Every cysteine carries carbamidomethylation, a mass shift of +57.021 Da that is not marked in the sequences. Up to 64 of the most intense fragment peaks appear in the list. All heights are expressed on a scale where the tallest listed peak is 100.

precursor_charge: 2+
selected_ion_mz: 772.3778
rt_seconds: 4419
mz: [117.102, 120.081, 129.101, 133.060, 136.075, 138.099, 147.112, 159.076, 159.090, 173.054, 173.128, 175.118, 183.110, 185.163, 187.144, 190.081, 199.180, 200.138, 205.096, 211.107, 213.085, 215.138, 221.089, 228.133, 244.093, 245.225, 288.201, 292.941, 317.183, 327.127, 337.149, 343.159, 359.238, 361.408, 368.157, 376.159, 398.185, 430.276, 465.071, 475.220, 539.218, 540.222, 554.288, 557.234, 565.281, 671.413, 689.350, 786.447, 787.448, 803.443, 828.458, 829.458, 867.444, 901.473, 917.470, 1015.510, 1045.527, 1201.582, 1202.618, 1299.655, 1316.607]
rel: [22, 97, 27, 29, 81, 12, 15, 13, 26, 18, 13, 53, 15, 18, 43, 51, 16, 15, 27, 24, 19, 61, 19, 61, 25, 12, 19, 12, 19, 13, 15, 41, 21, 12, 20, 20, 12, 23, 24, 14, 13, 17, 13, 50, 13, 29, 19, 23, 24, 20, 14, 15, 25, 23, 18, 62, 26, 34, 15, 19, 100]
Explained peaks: y11 = 1316.607, y9 = 1015.510, b2 = 228.133, y1 = 175.118, b3 = 343.159, y10 = 1201.582, y6 = 671.413, immonium W = 159.090, b2-17 = 211.107, y8 = 901.473, y4 = 430.276, y7 = 786.447, y3 = 359.238, y2 = 288.201, a2 = 200.138
Candidate: VQDWNDDQIAAIR
Confidence in the match: 99%
PTMs: none; Calculated monoisotopic mass: 1542.7427 Da; Mass error: -1.1 ppm; Bonds covered: 10 of 12; Measured neutral mass: 1542.741 Da; Residues the ladder does not order: V1-Q2, Q8-I9

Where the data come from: Sample conditions: organism: bacterioplankton community (unclassified bacteria); material: seawater, 0.2-3 µm filter fraction (free-living bacteria); setting: coastal North Sea, 1 m depth, spring phytoplankton bloom; time: sampling day 7; time of day: 9 pm (late); fraction: gel slice 19. Peptides were generated by digestion with trypsin. The instrument in this experiment was Q Exactive; ions were fragmented by HCD.